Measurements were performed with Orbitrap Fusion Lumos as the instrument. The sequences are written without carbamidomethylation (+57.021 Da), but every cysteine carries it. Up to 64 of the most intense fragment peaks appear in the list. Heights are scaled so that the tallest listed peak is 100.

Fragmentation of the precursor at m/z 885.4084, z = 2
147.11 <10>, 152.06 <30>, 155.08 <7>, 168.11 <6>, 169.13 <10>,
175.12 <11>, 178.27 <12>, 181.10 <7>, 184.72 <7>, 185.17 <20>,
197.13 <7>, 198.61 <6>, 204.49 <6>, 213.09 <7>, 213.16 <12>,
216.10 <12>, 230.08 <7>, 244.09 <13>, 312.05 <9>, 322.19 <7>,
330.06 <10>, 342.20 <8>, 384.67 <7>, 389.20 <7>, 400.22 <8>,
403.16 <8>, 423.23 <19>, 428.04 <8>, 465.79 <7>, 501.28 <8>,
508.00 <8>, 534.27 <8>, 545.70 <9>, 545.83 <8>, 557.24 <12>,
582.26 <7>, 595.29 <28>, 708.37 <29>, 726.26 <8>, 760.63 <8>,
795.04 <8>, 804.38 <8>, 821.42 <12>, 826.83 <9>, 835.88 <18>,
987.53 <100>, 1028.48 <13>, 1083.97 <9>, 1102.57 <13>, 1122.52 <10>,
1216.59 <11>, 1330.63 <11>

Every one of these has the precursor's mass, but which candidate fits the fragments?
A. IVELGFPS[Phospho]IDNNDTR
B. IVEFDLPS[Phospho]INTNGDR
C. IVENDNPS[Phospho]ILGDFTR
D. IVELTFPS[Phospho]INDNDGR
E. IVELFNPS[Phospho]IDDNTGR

Answer: C (IVENDNPS[Phospho]ILGDFTR). b and y ions with a match: 3 for A, 3 for B, 6 for C, 3 for D and 3 for E.

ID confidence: 99%
Assigned peaks: 175.12 = y1, 185.17 = a2, 213.16 = b2, 342.20 = b3, 423.23 = y3, 595.29 = y5, 708.37 = y6, 987.53 = y9-H3PO4, 1216.59 = y11-H3PO4